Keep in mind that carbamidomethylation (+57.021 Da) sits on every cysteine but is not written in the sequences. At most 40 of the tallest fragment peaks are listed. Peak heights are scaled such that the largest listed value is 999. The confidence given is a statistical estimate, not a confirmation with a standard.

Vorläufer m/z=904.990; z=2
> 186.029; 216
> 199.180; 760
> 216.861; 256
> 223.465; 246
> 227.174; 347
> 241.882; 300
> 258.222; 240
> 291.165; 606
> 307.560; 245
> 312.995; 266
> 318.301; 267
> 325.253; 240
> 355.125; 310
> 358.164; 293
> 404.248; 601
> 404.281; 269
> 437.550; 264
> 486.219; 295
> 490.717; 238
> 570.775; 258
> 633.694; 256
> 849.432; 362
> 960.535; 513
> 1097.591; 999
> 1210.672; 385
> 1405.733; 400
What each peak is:
* 199.180 = a2
* 227.174 = b2
* 291.165 = y3
* 404.248 = y4
* 486.219 = int IEDQ
* 960.535 = y9
* 1097.591 = y10
* 1210.672 = y11
* 1405.733 = b12
Likeliest peptide: IIEDQIHNETLVLGSK - 90%
Monoisotopic mass: 1807.9680 Da
Explained intensity: 52%
Bonds covered: 6 of 15
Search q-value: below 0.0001
Measured neutral mass: 1807.965 Da
Stretches of unproven order: E3-Q5, N8-V12, G14-K16

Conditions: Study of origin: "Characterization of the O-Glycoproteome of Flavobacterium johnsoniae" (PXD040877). Biological source: Flavobacterium johnsoniae UW101. Protease: trypsin. The instrument was Orbitrap Fusion Lumos.